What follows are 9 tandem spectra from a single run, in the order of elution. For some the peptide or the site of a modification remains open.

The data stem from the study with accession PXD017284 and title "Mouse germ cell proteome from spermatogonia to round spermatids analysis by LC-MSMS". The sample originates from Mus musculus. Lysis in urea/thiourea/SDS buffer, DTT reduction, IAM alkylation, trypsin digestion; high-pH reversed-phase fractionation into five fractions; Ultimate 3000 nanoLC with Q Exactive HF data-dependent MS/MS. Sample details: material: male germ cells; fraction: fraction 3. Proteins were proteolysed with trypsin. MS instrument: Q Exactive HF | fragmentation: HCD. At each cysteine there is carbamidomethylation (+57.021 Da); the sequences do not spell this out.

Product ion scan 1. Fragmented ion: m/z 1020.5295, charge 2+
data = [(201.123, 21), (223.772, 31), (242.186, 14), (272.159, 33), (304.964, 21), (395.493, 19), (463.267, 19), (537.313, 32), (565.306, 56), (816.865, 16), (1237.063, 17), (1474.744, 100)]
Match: SLAVGHPGYISHDKETSIK at M+1 (confidence 0.60) or something else (confidence 0.40)
Measured neutral mass: 2039.044 Da (M+1 peak)
Peak assignments:
* 201.123 = b(2)
* 242.186 = y(2)-H2O
* 272.159 = b(3)
* 537.313 = a(6)
* 565.306 = b(6)
* 1474.744 = y(13)

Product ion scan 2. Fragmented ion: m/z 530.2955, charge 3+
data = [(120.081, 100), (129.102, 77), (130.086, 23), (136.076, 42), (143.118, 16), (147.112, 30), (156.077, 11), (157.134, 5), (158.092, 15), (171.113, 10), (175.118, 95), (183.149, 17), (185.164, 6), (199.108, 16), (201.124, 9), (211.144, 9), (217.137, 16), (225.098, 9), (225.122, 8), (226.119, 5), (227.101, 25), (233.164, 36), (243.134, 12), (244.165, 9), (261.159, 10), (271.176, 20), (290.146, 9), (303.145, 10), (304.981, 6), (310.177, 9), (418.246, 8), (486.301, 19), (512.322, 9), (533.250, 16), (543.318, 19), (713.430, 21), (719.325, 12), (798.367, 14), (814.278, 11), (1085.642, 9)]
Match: LPEYPSKEILKDR at M+1 (confidence 0.80) or something else (confidence 0.20)
Measured neutral mass: 1587.865 Da (M+1 peak)
Peak assignments:
* 136.076 = Y immonium
* 158.092 = y(1)-NH3
* 175.118 = y(1)
* 183.149 = a(2)
* 211.144 = b(2)
* 290.146 = y(2)
* 543.318 = y(9)(2+)

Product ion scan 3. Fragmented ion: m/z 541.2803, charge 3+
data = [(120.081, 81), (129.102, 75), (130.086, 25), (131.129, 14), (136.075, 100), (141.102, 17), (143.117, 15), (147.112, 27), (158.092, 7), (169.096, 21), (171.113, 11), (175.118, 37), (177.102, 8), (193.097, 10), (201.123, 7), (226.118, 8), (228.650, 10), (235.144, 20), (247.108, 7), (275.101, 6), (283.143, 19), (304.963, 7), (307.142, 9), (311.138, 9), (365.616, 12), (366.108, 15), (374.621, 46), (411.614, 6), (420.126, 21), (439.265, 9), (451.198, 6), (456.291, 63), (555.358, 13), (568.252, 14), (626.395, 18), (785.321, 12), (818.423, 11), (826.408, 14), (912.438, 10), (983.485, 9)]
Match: YFKN(deam)GEQQAVPALR (confidence 0.70) or YFKNGEQ(deam)QAVPALR (confidence 0.05) or something else (confidence 0.25)
Measured neutral mass: 1620.819 Da
Peak assignments (top candidate):
* 120.081 = F immonium
* 136.075 = Y immonium
* 141.102 = internal PA-CO
* 143.117 = internal AV-CO
* 158.092 = y(1)-NH3
* 169.096 = internal PA
* 171.113 = internal AV
* 175.118 = y(1)
* 228.650 = y(4)(2+)
* 283.143 = a(2)
* 311.138 = b(2)
* 439.265 = y(4)-NH3
* 456.291 = y(4)
* 555.358 = y(5)
* 626.395 = y(6)

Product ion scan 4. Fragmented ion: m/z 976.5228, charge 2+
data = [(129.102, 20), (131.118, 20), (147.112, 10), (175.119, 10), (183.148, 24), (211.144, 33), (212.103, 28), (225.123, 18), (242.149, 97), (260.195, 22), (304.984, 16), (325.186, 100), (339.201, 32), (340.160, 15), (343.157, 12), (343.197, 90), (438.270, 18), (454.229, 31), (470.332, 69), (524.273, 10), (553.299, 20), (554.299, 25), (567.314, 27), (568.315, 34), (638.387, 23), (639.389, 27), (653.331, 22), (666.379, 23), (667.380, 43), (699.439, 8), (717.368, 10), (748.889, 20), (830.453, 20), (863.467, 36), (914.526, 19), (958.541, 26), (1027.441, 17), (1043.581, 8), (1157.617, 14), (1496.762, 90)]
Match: IQTLPNQN(deam)QSQTQPLLK (confidence 0.55) or IQTLPNQNQ(deam)SQTQPLLK (confidence 0.40)
Measured neutral mass: 1951.031 Da
Peak assignments (top candidate):
* 129.102 = y(1)-H2O
* 147.112 = y(1)
* 183.148 = internal LP-CO
* 211.144 = internal LP
* 212.103 = internal PN
* 225.123 = b(2)-NH3
* 242.149 = b(2)
* 260.195 = y(2)
* 325.186 = b(3)-H2O
* 339.201 = internal QPL
* 340.160 = internal PNQ
* 343.197 = b(3)
* 438.270 = b(4)-H2O
* 470.332 = y(4)
* 667.380 = b(6)
* 699.439 = y(6)
* 748.889 = y(13)(2+)
* 914.526 = y(8)
* 1157.617 = y(10)
* 1496.762 = y(13)

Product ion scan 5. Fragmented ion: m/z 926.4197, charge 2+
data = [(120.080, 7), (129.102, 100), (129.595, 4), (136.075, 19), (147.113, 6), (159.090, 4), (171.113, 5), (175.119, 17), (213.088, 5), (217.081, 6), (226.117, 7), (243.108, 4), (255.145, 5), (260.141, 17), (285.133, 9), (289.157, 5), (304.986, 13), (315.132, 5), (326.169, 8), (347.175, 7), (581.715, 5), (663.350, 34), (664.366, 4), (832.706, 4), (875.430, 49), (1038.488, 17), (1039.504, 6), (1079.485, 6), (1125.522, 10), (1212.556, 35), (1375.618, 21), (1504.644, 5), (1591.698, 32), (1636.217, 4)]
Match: MKSEYSSYPDINFNR at M+1 (confidence 0.99)
Modifications: none; Matched intensity: 60%; Measured neutral mass: 1850.825 Da (M+1 peak); Order not shown by the fragments: M1-K2, P9-D10, I11-F13
Peak assignments:
* 120.080 = F immonium
* 136.075 = Y immonium
* 175.119 = y(1)
* 217.081 = internal SE
* 260.141 = b(2)
* 289.157 = y(2)
* 326.169 = internal PDI
* 347.175 = b(3)
* 663.350 = y(5)
* 875.430 = y(7)
* 1038.488 = y(8)
* 1125.522 = y(9)
* 1212.556 = y(10)
* 1375.618 = y(11)
* 1504.644 = y(12)
* 1591.698 = y(13)

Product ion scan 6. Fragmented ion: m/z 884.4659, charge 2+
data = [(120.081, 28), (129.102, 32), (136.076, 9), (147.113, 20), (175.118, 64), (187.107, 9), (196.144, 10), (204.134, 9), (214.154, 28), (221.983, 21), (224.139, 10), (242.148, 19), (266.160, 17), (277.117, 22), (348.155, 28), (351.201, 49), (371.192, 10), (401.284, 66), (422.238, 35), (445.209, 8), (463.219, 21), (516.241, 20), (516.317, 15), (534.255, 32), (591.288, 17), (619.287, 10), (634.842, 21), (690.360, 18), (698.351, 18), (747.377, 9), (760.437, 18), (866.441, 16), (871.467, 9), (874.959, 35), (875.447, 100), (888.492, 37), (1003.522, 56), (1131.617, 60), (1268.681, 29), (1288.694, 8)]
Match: QLEQHKDQMLDLLR at M+1 (confidence 0.99)
Modifications: none; Matched intensity: 60%; Measured neutral mass: 1766.917 Da (M+1 peak); Order not shown by the fragments: Q1-L2, M9-L10
Peak assignments:
* 175.118 = y(1)
* 214.154 = a(2)
* 224.139 = b(2)-H2O
* 242.148 = b(2)
* 266.160 = internal HK
* 371.192 = b(3)
* 401.284 = y(3)
* 516.317 = y(4)
* 619.287 = b(5)-NH3
* 634.842 = y(10)(2+)
* 690.360 = y(11)-NH3(2+)
* 747.377 = b(6)-NH3
* 760.437 = y(6)
* 871.467 = y(7)-NH3
* 874.959 = precursor-H2O(2+)
* 875.447 = precursor-NH3(2+)
* 888.492 = y(7)
* 1003.522 = y(8)
* 1131.617 = y(9)
* 1268.681 = y(10)

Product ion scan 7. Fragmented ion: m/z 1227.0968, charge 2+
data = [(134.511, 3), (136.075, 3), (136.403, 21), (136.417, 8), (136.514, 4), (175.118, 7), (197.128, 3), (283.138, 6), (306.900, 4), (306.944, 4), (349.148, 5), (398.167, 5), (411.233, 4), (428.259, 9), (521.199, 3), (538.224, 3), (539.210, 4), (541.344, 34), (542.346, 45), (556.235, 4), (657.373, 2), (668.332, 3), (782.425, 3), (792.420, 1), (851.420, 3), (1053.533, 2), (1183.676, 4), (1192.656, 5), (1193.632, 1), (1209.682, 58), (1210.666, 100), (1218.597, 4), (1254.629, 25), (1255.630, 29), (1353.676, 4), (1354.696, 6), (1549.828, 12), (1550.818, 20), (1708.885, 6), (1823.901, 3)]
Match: unknown
Measured neutral mass: 2452.179 Da

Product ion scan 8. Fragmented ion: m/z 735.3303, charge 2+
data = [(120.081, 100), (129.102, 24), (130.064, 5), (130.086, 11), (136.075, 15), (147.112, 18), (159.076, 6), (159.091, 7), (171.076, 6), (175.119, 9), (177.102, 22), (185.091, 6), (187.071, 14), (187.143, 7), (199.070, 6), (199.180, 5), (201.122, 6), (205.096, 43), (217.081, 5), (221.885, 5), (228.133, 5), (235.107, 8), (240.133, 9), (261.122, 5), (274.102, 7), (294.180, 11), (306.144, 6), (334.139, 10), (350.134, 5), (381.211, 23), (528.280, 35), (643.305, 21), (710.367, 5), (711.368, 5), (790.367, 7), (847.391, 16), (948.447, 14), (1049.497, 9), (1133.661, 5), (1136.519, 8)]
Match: FGESTTGFN(deam)FSFK (confidence 0.99)
Modifications: deamidation on N9; Matched intensity: 80%; Measured neutral mass: 1468.646 Da; Order not shown by the fragments: F1-G2
Peak assignments:
* 120.081 = F immonium
* 129.102 = y(1)-H2O
* 130.086 = y(1)-NH3
* 147.112 = y(1)
* 159.076 = internal TG
* 177.102 = a(2)
* 187.071 = internal GE
* 199.070 = internal ES-H2O
* 205.096 = b(2)
* 217.081 = internal ES
* 235.107 = internal FS
* 274.102 = internal GES
* 294.180 = y(2)
* 306.144 = a(3)
* 334.139 = b(3)
* 350.134 = internal N(deam)FS
* 381.211 = y(3)
* 528.280 = y(4)
* 643.305 = y(5)
* 790.367 = y(6)
* 847.391 = y(7)
* 948.447 = y(8)
* 1049.497 = y(9)
* 1136.519 = y(10)

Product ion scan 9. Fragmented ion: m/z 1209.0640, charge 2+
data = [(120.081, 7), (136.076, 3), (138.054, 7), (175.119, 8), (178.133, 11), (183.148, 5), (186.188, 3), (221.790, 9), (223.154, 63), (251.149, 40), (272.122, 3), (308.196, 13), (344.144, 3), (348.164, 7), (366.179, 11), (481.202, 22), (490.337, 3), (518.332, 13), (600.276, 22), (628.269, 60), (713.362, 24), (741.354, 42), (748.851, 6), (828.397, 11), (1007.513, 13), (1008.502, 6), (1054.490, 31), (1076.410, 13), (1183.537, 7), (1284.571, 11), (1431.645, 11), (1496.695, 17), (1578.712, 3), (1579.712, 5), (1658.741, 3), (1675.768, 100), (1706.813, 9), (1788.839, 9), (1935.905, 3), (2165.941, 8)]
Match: HIDDFLPFFTEPEAGNFYTR at M+1 (confidence 0.99)
Modifications: none; Matched intensity: 79%; Measured neutral mass: 2416.113 Da (M+1 peak); Order not shown by the fragments: H1-I2, P12-E13, A14-T19
Peak assignments:
* 120.081 = F immonium
* 136.076 = Y immonium
* 175.119 = y(1)
* 223.154 = a(2)
* 251.149 = b(2)
* 344.144 = internal IDD
* 348.164 = b(3)-H2O
* 366.179 = b(3)
* 481.202 = b(4)
* 600.276 = a(5)
* 628.269 = b(5)
* 713.362 = a(6)
* 741.354 = b(6)
* 828.397 = y(7)
* 1054.490 = y(9)
* 1183.537 = y(10)
* 1284.571 = y(11)
* 1431.645 = y(12)
* 1578.712 = y(13)
* 1579.712 = y(13) iso1
* 1658.741 = y(14)-NH3
* 1675.768 = y(14)
* 1788.839 = y(15)
* 1935.905 = y(16)